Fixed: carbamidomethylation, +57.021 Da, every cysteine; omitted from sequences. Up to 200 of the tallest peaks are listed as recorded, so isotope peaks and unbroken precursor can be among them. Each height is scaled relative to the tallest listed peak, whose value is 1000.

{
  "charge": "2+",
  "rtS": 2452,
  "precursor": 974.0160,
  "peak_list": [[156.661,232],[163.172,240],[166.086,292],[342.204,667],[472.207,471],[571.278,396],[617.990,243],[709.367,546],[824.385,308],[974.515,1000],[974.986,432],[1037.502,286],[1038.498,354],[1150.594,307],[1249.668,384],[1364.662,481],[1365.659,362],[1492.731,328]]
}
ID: LIDIQDVINVDYGLNSR (confident, 99%)
Modifications: none | Theoretical neutral mass: 1946.0109 Da | Explained intensity: 61% | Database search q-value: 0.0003 | Stretches of unproven order: L1-D3, N9-V10, Y12-R17
Interpreted peaks: 342.204 is b3, 472.207 is DIQD internal, 709.367 is y6, 824.385 is y7, 1037.502 is y9, 1038.498 is y9+i, 1150.594 is y10, 1249.668 is y11, 1364.662 is y12, 1365.659 is y12+i, 1492.731 is y13

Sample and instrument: The sample: organism: Plasmodium falciparum; strain: NF54; extract: streptavidin pull-down of biotinylated proteins; method: nanoLC-MS/MS Orbitrap Exploris 480 DDA positive mode. Digestion was done with trypsin. MS/MS fragmentation: HCD.